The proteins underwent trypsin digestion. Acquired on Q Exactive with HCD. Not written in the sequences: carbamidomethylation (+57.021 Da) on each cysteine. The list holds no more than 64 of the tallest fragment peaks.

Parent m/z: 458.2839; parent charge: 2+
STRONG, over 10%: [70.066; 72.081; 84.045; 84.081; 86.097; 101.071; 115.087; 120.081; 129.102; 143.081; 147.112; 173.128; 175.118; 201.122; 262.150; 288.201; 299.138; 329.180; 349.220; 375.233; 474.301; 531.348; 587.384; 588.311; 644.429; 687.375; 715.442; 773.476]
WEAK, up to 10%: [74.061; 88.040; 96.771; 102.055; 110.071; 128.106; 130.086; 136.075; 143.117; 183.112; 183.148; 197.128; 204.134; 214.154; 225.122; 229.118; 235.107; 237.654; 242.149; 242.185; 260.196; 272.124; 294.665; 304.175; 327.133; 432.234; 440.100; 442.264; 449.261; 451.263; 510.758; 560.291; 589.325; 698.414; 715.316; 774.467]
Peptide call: SIQLVLSR - 0.99
PTMs: none
Formula: C40H74N12O12
Calculated mass: 914.5549 Da
Precursor error: -1.8 ppm
Bonds covered: 6 of 7
Observed mass: 914.553 Da
Matched peaks:
| m/z | ion |
|---|---|
| 175.118 | y(1) |
| 262.150 | y(2) |
| 375.233 | y(3) |
| 474.301 | y(4) |
| 237.654 | y(4)(2+) |
| 587.384 | y(5) |
| 715.442 | y(6) |
| 201.122 | b(2) |
| 329.180 | b(3) |
| 442.264 | b(4) |
| 698.414 | y(6)-NH3 |
| 349.220 | y(6)-H2O(2+) |
| 183.112 | b(2)-H2O |
| 173.128 | a(2) |
| 214.154 | IQ-CO internal |
| 242.149 | IQ internal |
| 72.081 | immonium V |
| 84.045 | immonium Q-NH3 |
| 86.097 | immonium L/I |
| 101.071 | immonium Q |